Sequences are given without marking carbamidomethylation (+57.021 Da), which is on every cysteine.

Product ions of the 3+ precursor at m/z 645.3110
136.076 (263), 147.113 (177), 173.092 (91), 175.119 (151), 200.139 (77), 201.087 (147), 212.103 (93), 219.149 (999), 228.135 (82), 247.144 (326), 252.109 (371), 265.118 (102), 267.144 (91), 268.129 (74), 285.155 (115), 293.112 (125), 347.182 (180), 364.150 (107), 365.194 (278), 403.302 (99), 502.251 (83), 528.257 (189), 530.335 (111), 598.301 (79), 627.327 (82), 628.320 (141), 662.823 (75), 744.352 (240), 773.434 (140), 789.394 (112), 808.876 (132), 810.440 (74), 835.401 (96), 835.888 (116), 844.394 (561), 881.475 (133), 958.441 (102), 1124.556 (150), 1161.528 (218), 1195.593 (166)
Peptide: FVAEYEANEAEYDKKK (confident, 99%)
Mods: none
Elemental formula: C87H128N20O30
Calculated mass: 1932.9105 Da
Cleavages seen: 10 of 15
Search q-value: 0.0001
Order not fixed by the main ion series: F1-V2, N8-E9, E11-D13
Explained peaks: 147.113 -> y1; 403.302 -> y3; 810.440 -> y6; 881.475 -> y7; 1124.556 -> y9; 1195.593 -> y10; 598.301 -> y10 2+; 662.823 -> y11 2+; 744.352 -> y12 2+; 808.876 -> y13 2+; 844.394 -> y14 2+; 247.144 -> b2; 835.888 -> y14-NH3 2+; 219.149 -> a2; 173.092 -> AE-CO internal; 201.087 -> AE internal; 265.118 -> EY-CO internal; 293.112 -> EY internal; 364.150 -> AEY internal; 136.076 -> Y immonium

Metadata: Peptides were produced with trypsin as the protease.